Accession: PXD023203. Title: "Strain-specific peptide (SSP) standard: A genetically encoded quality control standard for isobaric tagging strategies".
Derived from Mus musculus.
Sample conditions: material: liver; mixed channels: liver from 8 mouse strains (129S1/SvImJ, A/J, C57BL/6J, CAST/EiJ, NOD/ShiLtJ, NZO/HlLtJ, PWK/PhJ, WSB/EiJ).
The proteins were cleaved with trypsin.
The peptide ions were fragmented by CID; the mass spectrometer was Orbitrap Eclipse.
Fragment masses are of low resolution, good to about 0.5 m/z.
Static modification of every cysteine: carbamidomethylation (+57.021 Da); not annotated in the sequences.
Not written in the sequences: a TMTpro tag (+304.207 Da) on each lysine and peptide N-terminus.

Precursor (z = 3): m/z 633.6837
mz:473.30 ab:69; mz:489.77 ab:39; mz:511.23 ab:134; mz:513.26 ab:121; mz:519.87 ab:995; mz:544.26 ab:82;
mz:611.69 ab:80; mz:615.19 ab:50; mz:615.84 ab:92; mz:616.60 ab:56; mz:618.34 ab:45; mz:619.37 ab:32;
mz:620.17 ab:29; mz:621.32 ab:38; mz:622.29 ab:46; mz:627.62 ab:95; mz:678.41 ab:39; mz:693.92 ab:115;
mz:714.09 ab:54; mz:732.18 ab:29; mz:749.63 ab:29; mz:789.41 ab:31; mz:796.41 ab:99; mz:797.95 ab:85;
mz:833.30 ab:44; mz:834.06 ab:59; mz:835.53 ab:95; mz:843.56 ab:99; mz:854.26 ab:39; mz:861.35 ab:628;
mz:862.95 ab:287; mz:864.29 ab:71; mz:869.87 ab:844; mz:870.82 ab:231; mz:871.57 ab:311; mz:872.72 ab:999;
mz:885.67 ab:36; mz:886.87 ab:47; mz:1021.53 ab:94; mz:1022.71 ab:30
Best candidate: PAASTEPQGSRPALGR [high, 99%]
Mods: only the fixed ones; Formula: C74[13C]7H136N24[15N]2O26; Explained intensity: 46%; Backbone bonds with an ion: 7 of 15; Organism: Mus musculus; Neutral mass: 1898.029 Da; Order taken from the database: S4-E6, P7-S10, P12-G15
Identified fragments:
mz:473.30 ab:69 [b2]; mz:489.77 ab:39 [unknown]; mz:511.23 ab:134 [y10-NH3^2 or y10-H2O^2]; mz:513.26 ab:121 [y5]; mz:519.87 ab:995 [y10^2]; mz:544.26 ab:82 [b3];
mz:611.69 ab:80 [unknown]; mz:615.19 ab:50 [unknown]; mz:615.84 ab:92 [b10^2]; mz:616.60 ab:56 [unknown]; mz:618.34 ab:45 [unknown]; mz:619.37 ab:32 [unknown];
mz:620.17 ab:29 [unknown]; mz:621.32 ab:38 [unknown]; mz:622.29 ab:46 [unknown]; mz:627.62 ab:95 [prec-H2O^3]; mz:678.41 ab:39 [y13^2]; mz:693.92 ab:115 [b11^2];
mz:714.09 ab:54 [y14^2]; mz:732.18 ab:29 [unknown]; mz:749.63 ab:29 [y15^2]; mz:789.41 ab:31 [unknown]; mz:796.41 ab:99 [y8-NH3]; mz:797.95 ab:85 [unknown];
mz:833.30 ab:44 [unknown]; mz:834.06 ab:59 [unknown]; mz:835.53 ab:95 [unknown]; mz:843.56 ab:99 [unknown]; mz:854.26 ab:39 [unknown]; mz:861.35 ab:628 [b6];
mz:862.95 ab:287 [b15^2]; mz:864.29 ab:71 [unknown]; mz:869.87 ab:844 [unknown]; mz:870.82 ab:231 [unknown]; mz:871.57 ab:311 [unknown]; mz:872.72 ab:999 [unknown];
mz:885.67 ab:36 [unknown]; mz:886.87 ab:47 [unknown]; mz:1021.53 ab:94 [y10-NH3]; mz:1022.71 ab:30 [y10-NH3 13C]